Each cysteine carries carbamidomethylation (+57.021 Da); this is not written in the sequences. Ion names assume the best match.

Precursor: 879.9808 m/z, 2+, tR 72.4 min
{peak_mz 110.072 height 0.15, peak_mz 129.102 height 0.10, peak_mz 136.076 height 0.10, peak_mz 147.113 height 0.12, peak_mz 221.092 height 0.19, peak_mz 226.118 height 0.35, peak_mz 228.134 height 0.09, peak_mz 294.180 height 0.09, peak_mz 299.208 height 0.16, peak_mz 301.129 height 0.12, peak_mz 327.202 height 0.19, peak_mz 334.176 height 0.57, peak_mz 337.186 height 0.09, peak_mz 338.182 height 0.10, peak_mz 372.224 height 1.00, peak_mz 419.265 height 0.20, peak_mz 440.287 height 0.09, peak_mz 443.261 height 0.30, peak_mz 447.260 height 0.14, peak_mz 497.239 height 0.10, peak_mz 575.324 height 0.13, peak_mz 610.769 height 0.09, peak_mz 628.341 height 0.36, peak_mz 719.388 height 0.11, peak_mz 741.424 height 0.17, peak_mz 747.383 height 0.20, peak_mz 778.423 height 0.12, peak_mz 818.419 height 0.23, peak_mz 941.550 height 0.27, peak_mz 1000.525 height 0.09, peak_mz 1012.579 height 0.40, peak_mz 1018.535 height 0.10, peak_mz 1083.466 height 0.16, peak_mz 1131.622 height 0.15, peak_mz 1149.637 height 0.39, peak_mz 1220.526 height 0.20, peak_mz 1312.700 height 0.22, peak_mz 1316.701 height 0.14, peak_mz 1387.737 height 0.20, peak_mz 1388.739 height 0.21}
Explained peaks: 147.11 is y1 +K; 372.22 is y3 +PQ; 443.26 is y4 +A; 628.34 is y6 +GQ; 741.42 is y7 +I; 941.55 is y9 +SL; 1012.58 is y10 +A; 1149.64 is y11 +H; 575.32 is y11^2+; 1312.70 is y12 +Y; 221.09 is b2 +YG; 334.18 is b3 +L; 447.26 is b4 +I; 747.38 is b6 +YH; 818.42 is b7 +A; 1018.54 is b9 +SL; 1131.62 is b10 +I; 1316.70 is b12 +GQ; 1387.74 is b13 +A; 129.10 is y1-H2O; 1000.53 is b9-H2O; 419.27 is a4; 719.39 is a6; 226.12 is internal PQ; 301.13 is internal YH; 110.07 is immonium H; 136.08 is immonium Y; 1388.74 is b13 isotope
Suggested sequence: YGLIYHASLIGQAPQK
Probability: 99%
Mods: none
Molecular formula: C82H127N21O22
Calculated mass: 1757.9465 Da
Cleavages seen: 11 of 15
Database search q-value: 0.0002
From protein: Nucleolar protein 58 (A0A0F7SHJ1)
Residues: 345-360
Organism: Phaffia rhodozyma
Neutral mass: 1757.947 Da
Probable co-eluting peptide: LGGVLVHSNWCGGQFK, 2+, precursor 879.94. Ions: 228.13 is b3; 294.18 is y2; 327.20 is b4; 440.29 is b5; 1083.47 is y9; 1220.53 is y10

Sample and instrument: Biological source: Phaffia rhodozyma. Sample conditions: strain: CBS 6938; genotype: wild type; material: cells; time: 12 h culture; extract: K-ε-GG ubiquitin remnant peptide enrichment. The proteins were cleaved with trypsin. Instrument: Q Exactive HF-X; fragmentation: HCD.